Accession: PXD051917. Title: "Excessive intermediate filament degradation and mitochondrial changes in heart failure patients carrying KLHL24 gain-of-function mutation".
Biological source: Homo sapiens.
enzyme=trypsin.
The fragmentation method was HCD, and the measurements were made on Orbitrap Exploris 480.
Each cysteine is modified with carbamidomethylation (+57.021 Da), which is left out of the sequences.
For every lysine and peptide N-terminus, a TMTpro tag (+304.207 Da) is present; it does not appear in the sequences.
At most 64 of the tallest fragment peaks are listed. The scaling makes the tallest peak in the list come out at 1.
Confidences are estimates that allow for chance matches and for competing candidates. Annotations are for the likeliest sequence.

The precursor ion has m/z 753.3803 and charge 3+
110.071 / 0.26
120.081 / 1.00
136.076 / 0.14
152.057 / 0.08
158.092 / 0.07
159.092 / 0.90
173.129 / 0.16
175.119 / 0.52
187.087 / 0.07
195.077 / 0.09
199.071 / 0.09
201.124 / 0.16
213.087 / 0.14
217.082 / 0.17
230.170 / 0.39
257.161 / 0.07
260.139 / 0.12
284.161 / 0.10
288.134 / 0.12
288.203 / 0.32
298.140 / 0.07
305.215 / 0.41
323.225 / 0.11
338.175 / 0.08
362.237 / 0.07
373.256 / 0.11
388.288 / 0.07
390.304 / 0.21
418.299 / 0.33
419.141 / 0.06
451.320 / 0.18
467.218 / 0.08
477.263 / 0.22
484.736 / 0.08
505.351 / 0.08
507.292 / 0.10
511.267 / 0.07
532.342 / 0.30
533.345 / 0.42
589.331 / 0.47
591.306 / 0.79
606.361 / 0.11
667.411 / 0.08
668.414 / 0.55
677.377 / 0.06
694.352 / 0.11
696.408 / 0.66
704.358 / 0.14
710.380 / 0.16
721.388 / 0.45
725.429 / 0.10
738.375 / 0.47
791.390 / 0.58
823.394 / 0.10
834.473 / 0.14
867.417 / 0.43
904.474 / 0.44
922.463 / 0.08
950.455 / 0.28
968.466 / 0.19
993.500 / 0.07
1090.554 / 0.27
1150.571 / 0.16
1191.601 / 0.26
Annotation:
y1 175.119
y3 373.256
y5 589.331
y6 704.358
y7 791.390
y8 904.474
y9 1090.554
y10 1191.601
b1 362.237
b2 477.263
b3 591.306
b4 738.375
b5 867.417
b6 968.466
y1-NH3 158.092
y2-NH3 257.161
b6-H2O 950.455
b8-H2O 1150.571
a4 710.380
internal TV-CO 173.129
internal SE-H2O 199.071
internal TV 201.124
internal SE 217.082
internal TW-CO 260.139
internal TW 288.134
internal SDSE 419.141
immonium F 120.081
immonium W 159.092
tag ion 305.215
Leading candidate: GDNFETVTWLSDSEVVR - firm
PTMs: only the fixed ones
Molecular formula: C93[13C]7H153N23[15N]2O34
Error: +0.2 ppm
Intensity explained: 59%
Backbone bonds with an ion: 14 of 16
Protein: Acyl-coenzyme A thioesterase MBLAC2 (MBLAC2, Q68D91)
Location: 111-127
Taxon: Homo sapiens
Observed mass: 2257.119 Da
Order not shown by the fragments: S13-E14